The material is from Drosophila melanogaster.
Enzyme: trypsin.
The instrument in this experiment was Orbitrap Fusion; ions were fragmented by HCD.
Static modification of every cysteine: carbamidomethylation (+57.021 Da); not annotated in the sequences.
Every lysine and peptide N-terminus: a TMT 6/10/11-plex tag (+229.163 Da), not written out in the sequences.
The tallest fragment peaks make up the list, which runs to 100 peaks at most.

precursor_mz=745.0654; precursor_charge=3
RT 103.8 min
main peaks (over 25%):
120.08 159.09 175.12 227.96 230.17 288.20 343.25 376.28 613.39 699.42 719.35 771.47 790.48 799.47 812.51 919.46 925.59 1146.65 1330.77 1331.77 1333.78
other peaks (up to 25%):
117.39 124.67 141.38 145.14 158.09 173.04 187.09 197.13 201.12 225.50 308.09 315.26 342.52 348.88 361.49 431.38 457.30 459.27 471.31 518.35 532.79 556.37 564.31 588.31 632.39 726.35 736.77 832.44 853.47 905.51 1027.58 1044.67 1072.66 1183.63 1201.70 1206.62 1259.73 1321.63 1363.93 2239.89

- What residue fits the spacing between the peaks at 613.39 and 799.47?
  Gap of 186.08 observed, consistent with residue mass 186.08 for tryptophan (W).

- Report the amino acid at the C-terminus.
  R (arginine).

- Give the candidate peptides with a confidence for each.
  1) LNVGWLDSSLSIMEQGVR, firm

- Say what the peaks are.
  175.12 [y1], 459.27 [y4], 588.31 [y5], 719.35 [y6], 832.44 [y7], 919.46 [y8], 1206.62 [y11], 343.25 [b1], 457.30 [b2], 556.37 [b3], 613.39 [b4], 799.47 [b5], 1027.58 [b7], 158.09 [y1-NH3], 1183.63 [b9-H2O], 315.26 [a1], 771.47 [a5], 159.09 [imm. W], 230.17 [intact tag]